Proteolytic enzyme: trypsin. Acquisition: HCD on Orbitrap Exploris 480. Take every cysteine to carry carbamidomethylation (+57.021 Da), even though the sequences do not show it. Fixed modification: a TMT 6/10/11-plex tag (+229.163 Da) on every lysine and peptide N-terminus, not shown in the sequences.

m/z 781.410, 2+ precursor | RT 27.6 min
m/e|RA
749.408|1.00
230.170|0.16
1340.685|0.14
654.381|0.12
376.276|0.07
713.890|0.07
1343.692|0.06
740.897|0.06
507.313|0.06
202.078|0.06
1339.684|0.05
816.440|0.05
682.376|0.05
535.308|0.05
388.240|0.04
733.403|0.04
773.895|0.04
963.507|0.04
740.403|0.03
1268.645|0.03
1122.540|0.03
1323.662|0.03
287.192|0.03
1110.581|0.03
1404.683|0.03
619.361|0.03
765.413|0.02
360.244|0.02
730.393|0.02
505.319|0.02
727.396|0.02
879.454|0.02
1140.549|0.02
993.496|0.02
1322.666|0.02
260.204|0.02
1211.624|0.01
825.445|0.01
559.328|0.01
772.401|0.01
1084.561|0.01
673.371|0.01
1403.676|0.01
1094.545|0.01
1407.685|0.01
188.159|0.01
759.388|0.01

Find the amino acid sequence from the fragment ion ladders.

Precursor m/z = 781.410, charge = 2+, neutral mass = 1560.805 Da.

y series, read from the C-terminus, beginning at water plus a proton (19.018):
y1 376.276: +357.258 = K(+229.16)
y2 505.319: +129.043 = E
y3 619.361: +114.042 = N
y4 733.403: +114.042 = N
Interval from the last y ion to the full peptide (MH+): 828.41 = a gap of unknown composition

Stepping through the b ions from the N-terminus, beginning from a proton (1.007):
b1 287.192: +286.185 = G with the terminal +229.16
b2 388.240: +101.048 = T
b3 535.308: +147.068 = F
b4 682.376: +147.068 = F

From b 682.376, y 733.403 and the neutral mass: 147.04 = M(+15.99)

Matched peptide: GTFFM[+15.9949]NNEK. Calculated mass: 1560.801 Da.

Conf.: 99%
Interpreted peaks: prec-CH4SO++ at 749.408; whole tag at 230.170; a4 at 654.381; y1 at 376.276; a3 at 507.313; y5-CH4SO at 816.440; b4 at 682.376; b3 at 535.308; b2 at 388.240; y4 at 733.403; y6-CH4SO at 963.507; b8-CH4SO at 1122.540; b1 at 287.192; y7-CH4SO at 1110.581; y3 at 619.361; b5-CH4SO at 765.413; a2 at 360.244; y2 at 505.319; b6-CH4SO at 879.454; b7-CH4SO at 993.496; y8-CH4SO at 1211.624; prec-H2O++ at 772.401